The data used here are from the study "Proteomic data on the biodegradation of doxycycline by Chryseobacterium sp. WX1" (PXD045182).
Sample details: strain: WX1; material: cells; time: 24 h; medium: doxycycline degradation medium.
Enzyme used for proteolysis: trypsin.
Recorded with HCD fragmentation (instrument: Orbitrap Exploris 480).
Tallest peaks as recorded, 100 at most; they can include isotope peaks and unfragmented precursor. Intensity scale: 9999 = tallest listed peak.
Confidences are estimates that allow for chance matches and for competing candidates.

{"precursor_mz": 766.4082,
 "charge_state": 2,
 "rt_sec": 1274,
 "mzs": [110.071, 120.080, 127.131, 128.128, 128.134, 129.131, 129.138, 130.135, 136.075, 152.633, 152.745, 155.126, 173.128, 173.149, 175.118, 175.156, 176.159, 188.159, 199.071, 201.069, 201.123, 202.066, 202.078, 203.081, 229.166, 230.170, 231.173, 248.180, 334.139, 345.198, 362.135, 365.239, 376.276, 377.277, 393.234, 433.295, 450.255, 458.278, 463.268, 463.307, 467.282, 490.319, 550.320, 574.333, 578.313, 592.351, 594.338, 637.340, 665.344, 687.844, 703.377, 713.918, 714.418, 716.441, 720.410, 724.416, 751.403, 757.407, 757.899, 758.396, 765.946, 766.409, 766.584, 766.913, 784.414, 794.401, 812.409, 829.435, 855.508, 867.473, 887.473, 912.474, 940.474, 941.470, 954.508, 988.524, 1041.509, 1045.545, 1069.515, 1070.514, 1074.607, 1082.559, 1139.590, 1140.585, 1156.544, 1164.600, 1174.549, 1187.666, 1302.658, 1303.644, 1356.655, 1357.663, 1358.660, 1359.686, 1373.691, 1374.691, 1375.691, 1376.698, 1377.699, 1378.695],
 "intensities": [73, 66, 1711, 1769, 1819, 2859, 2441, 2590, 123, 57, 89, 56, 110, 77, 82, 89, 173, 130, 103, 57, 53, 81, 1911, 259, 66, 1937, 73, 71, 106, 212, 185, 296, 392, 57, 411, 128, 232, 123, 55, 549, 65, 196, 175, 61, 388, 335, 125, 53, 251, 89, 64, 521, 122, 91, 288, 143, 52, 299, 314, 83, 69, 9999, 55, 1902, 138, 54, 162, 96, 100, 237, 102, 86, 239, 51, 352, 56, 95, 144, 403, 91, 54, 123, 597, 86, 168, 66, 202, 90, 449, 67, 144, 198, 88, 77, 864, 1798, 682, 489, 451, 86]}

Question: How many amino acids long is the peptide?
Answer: Residues: 9.

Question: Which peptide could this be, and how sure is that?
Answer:
- [TMT6plex]-YGQSFQESK[TMT6plex] (high)

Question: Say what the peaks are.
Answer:
y1	376.28
y2	463.31
y3	592.35
y4	720.41
y5	867.47
y6	954.51
y7	1082.56
y8	1139.59
b1	393.23
b2	450.26
b3	578.31
b4	665.34
b5	812.41
b6	940.47
b7	1069.52
b8	1156.54
y4-NH3	703.38
b5-H2O	794.40
a1	365.24
a3	550.32
a5	784.41
a6	912.47
precursor-H2O++	757.41
precursor-NH3++	757.90
precursor++	766.41
F immonium	120.08
Y immonium	136.08
whole tag	230.17
reporter ion	127.13
reporter ion	128.13
reporter ion	128.13
reporter ion	129.13
reporter ion	129.14
reporter ion	130.14
whole tag iso1	231.17
y1 iso1	377.28
precursor-NH3++ iso1	758.40
precursor++ iso1	766.91
b6 iso1	941.47
b7 iso1	1070.51
y8 iso1	1140.59

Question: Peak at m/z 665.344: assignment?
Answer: The identity of the m/z 665.344 peak is b4: the first 4 residues (YGQS), charge 1+.

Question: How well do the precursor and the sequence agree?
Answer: That is an error of -4.3 ppm, since the calculated m/z is 766.4115.

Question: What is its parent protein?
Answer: DNA polymerase III subunit alpha (AOB46_04685, A0A0N0IXE4, Chryseobacterium indologenes), residues 1215 to 1223; it is shared, with other genes numbering 4.

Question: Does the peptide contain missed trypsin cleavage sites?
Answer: Count: 0.